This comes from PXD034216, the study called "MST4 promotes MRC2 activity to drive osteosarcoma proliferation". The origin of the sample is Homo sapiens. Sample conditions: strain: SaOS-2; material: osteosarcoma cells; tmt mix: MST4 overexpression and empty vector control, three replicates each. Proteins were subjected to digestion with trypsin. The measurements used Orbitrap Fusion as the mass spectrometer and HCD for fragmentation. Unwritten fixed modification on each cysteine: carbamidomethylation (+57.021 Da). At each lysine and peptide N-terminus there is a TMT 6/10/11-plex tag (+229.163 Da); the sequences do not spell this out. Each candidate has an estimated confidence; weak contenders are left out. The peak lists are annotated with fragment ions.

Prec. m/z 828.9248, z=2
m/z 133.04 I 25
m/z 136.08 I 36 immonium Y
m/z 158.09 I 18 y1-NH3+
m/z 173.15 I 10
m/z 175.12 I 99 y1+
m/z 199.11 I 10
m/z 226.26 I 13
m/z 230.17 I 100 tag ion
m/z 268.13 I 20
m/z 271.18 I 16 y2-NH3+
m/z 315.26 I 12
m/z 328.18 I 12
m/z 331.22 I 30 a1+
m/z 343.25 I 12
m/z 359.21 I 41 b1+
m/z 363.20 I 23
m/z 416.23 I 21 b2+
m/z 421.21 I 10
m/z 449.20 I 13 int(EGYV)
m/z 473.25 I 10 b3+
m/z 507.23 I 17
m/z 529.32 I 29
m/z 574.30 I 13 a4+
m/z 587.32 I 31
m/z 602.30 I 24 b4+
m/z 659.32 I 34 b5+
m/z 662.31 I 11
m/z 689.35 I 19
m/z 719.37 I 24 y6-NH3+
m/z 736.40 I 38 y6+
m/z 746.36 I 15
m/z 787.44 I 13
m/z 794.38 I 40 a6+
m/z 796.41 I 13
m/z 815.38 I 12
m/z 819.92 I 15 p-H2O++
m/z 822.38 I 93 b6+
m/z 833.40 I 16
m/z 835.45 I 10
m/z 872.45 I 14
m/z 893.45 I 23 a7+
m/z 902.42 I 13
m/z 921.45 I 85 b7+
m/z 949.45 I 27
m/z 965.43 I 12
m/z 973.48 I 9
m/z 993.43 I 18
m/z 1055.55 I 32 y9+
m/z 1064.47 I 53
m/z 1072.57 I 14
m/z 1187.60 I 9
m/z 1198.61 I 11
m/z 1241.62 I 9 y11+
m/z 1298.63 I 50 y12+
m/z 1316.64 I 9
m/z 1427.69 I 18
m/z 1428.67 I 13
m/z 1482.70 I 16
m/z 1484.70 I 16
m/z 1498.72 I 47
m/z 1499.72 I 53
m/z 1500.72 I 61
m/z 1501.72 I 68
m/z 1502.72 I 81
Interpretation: EGGEGYVPTSYLR
Confidence: 0.99
PTMs: only the fixed ones
Chemical formula: C71[13C]4H114N17[15N]O24
Calculated monoisotopic mass: 1655.8358 Da
Mass error: -0.4 ppm
Explained intensity: 49%
Bonds covered: 8 of 12
From protein: Cdc42-interacting protein 4 (TRIP10, Q15642)
Protein positions: 585-597
Protein's organism: Homo sapiens
Stretches of unproven order: P8-L12